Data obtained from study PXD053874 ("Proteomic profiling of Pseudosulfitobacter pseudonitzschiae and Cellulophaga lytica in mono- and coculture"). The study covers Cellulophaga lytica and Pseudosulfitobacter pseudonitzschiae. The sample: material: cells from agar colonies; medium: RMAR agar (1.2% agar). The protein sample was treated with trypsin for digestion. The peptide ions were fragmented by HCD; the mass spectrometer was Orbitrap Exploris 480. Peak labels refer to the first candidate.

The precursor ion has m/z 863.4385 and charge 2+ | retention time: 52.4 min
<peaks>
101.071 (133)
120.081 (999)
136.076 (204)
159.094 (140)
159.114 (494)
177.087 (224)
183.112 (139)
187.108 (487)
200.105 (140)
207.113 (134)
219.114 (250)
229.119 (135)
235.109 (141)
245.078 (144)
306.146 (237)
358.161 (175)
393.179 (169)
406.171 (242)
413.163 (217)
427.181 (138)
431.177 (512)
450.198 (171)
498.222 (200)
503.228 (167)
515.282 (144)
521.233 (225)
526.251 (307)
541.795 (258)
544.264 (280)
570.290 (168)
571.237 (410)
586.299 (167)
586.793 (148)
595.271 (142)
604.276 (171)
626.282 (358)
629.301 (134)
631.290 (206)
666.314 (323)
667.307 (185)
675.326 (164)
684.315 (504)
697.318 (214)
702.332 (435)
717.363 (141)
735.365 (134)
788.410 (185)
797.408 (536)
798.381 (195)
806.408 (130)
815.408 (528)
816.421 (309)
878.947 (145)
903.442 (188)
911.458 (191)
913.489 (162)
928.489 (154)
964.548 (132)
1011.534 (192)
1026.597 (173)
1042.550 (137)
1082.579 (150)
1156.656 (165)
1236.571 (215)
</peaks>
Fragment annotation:
| m/z | ion |
|---|---|
| 177.087 | y2 +AS |
| 498.222 | y5 +SSF |
| 626.282 | y7 +AG |
| 697.318 | y8 +A |
| 911.458 | y10 +LT |
| 187.108 | b2 +SV |
| 431.177 | b4 +ED |
| 544.264 | b5 +L |
| 631.290 | b6 +S |
| 702.332 | b7 +A |
| 815.408 | b8 +I |
| 928.489 | b9 +L |
| 306.146 | y3-H2O |
| 393.179 | y4-H2O |
| 413.163 | b4-H2O |
| 526.251 | b5-H2O |
| 684.315 | b7-H2O |
| 797.408 | b8-H2O |
| 1011.534 | b10-H2O |
| 1082.579 | b11-H2O |
| 159.114 | a2 |
| 200.105 | int AAG |
| 207.113 | int SF-CO |
| 219.114 | int FA |
| 229.119 | int VE |
| 235.109 | int SF |
| 245.078 | int ED |
| 358.161 | int EDL |
| 120.081 | immonium F |
ID: SVEDLSAILTAAGSSFAS
Probability: 0.90
Calculated mass: 1724.8469 Da; Precursor mass error: +9.0 ppm; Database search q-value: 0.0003; From protein: Small ribosomal subunit protein uS2 (rpsB, F0RC28); Protein positions: 290-307; Taxon: Cellulophaga lytica; Order not shown by the fragments: S1-V2, E3-D4, A12-G13, S14-F16, A17-S18